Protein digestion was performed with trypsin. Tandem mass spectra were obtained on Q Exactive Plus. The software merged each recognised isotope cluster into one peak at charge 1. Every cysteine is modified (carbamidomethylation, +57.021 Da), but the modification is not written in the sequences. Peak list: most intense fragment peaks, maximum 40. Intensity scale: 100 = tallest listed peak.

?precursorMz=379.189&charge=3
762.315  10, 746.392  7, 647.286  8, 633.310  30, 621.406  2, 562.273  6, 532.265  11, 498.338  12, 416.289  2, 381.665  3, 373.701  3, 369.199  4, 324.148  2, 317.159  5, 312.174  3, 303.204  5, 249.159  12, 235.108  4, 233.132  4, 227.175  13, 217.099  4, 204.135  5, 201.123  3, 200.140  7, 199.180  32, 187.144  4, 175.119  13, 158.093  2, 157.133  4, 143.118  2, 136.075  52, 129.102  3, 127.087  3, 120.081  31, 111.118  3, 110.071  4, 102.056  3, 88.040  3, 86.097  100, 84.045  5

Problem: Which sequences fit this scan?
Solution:
1) IIFDDYGHR, 0.99

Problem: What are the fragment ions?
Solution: imm L/I at 86.097; imm D at 88.040; imm H at 110.071; imm F at 120.081; imm Y at 136.075; y1-NH3 at 158.093; y1 at 175.119; a2 at 199.180; b2 at 227.175; y2 at 312.174; y5^2 at 324.148; y3 at 369.199; y6^2 at 381.665; y4 at 532.265; y5 at 647.286; y6 at 762.315

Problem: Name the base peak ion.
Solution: The peak at m/z 86.097 is imm L/I: the immonium ion of leucine or isoleucine.